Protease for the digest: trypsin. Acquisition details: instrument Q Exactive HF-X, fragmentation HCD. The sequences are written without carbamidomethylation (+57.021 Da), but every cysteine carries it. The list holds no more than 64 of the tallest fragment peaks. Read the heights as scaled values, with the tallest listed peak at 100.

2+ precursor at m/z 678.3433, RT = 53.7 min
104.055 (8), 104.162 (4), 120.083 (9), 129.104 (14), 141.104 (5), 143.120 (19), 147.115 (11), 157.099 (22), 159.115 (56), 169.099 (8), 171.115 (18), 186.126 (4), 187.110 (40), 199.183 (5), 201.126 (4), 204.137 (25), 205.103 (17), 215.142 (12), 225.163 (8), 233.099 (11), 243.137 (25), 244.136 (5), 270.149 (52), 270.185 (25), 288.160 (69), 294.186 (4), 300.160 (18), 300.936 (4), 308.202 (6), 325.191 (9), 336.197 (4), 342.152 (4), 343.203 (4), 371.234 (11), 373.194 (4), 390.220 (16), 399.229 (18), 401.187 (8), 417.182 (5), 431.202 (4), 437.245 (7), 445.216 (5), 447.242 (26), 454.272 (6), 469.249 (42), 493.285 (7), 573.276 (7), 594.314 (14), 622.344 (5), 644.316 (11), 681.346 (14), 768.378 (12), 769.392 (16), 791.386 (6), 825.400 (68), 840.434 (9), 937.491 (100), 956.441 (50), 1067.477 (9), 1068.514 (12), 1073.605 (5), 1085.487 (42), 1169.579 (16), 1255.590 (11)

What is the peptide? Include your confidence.
SVTMPAFEQAFK
ID confidence: very likely
Close rivals: n/a

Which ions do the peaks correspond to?
| m/z | ion |
|---|---|
| 104.055 | Imm-M |
| 120.083 | Imm-F |
| 129.104 | y1-H2O |
| 147.115 | y1 |
| 159.115 | a2 |
| 169.099 | b2-H2O |
| 187.110 | b2 |
| 201.126 | internal VT |
| 205.103 | internal TM-CO |
| 233.099 | internal TM |
| 270.149 | b3-H2O |
| 288.160 | b3 |
| 294.186 | y2 |
| 401.187 | b4-H2O |
| 445.216 | internal PAFE |
| 469.249 | y8^2+ |
| 493.285 | y4 |
| 573.276 | internal PAFEQ |
| 644.316 | internal PAFEQA |
| 769.392 | y6 |
| 840.434 | y7 |
| 937.491 | y8 |
| 1169.579 | y10 |
Apparently also in the isolation window: VGIEMGSSFGWGK (2+), giving b2 157.099, y2 204.137, b3 270.185, y3 390.220, b4 399.229, y4 447.242, y5 594.314, y6 681.346, y7 768.378, y8 825.400, y9 956.441, y10 1085.487, y12 1255.590